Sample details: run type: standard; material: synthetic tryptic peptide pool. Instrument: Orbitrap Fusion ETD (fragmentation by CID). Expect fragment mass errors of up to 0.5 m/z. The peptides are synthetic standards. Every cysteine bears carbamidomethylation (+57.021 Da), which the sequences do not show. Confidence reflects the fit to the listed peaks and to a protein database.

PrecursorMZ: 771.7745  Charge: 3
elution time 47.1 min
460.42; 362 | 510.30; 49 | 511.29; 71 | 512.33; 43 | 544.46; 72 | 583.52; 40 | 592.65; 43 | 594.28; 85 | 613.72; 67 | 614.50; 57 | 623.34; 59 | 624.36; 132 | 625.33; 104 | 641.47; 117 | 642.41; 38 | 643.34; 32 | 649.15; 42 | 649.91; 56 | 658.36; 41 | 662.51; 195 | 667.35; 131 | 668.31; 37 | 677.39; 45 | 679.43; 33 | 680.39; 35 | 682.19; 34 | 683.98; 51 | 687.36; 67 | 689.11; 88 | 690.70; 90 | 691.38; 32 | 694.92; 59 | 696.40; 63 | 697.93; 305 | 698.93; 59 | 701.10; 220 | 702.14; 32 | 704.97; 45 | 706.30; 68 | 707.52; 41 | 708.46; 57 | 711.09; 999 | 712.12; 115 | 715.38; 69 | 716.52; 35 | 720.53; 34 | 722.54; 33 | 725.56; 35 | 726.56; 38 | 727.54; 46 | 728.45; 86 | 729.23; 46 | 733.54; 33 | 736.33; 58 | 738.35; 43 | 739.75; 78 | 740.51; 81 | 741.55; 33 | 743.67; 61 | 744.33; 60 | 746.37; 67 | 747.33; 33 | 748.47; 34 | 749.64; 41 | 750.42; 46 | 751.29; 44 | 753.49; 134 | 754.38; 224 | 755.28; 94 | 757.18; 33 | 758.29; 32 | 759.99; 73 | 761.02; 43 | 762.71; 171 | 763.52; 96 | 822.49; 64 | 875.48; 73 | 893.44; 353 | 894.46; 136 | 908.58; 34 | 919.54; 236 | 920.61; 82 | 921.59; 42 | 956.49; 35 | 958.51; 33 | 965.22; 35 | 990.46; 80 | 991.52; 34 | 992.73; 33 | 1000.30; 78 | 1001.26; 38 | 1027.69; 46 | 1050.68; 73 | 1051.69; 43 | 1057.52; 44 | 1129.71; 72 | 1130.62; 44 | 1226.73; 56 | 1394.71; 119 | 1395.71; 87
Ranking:
1. IHGLQGASEPPPPLPPLAGVLPR 90%
Formula: C107H173N29O28
Calculated mass: 2312.3005 Da
Backbone bonds with an ion: 9 of 22
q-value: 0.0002
Observed mass: 2312.302 Da
Cleavage: one end was not made by the enzyme
Stretches of unproven order: I1-A7, S8-E9, L17-R23
Identified fragments:
460.42 → y9++
594.28 → y6-H2O
641.47 → b13++
662.51 → y13++
677.39 → b7
689.11 → b14-H2O++
697.93 → b14++
711.09 → y14++
725.56 → y7
822.49 → y8
893.44 → b9
894.46 → b9 isotope
919.54 → y9
920.61 → y9 isotope
990.46 → b10
991.52 → b10 isotope
1129.71 → y11
1130.62 → y11 isotope
1226.73 → y12
1394.71 → b14
1395.71 → b14 isotope